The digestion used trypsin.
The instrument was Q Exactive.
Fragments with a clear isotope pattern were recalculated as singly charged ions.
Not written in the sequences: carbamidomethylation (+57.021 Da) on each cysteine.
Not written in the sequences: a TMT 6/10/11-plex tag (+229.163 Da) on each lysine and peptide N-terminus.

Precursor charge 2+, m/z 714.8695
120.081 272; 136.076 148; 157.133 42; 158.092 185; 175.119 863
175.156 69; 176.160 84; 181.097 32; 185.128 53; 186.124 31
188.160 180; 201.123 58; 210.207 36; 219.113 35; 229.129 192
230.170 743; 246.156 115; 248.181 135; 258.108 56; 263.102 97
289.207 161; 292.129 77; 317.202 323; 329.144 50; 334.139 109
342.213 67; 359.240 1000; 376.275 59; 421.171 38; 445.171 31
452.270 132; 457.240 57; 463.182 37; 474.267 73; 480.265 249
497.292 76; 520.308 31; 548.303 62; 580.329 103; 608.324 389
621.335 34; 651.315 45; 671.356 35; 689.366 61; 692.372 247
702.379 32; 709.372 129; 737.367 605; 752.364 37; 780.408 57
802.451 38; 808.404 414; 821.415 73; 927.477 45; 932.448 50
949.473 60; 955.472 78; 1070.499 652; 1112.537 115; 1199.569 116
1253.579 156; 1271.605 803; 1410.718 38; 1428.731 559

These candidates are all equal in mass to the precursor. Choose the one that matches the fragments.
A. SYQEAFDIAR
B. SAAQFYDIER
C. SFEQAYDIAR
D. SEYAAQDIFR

A.

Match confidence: 99%
Matched peaks: y3 (359.240), y1 (175.119), tag ion (230.170), b7 (1070.499), b4 (737.367), prec (1428.731), b5 (808.404), b3 (608.324), b1 (317.202), Imm-F (120.081), b2 (480.265), y6 (692.372), y2-NH3 (229.129), y1-NH3 (158.092), a1 (289.207), Imm-Y (136.076), a2 (452.270), a4 (709.372), y9 (1112.537), y2 (246.156), internal AFD (334.139), a3 (580.329), internal FD (263.102), b6 (955.472), internal YQ (292.129), y7 (821.415), y4 (474.267), y3-NH3 (342.213), y8 (949.473), y4-NH3 (457.240), a5 (780.408), internal QE (258.108), internal IA (185.128), y8-NH3 (932.448), internal QEA (329.144), a6 (927.477), internal IA-CO (157.133), internal YQE (421.171), internal EAFD (463.182), internal AF (219.113), y5 (621.335)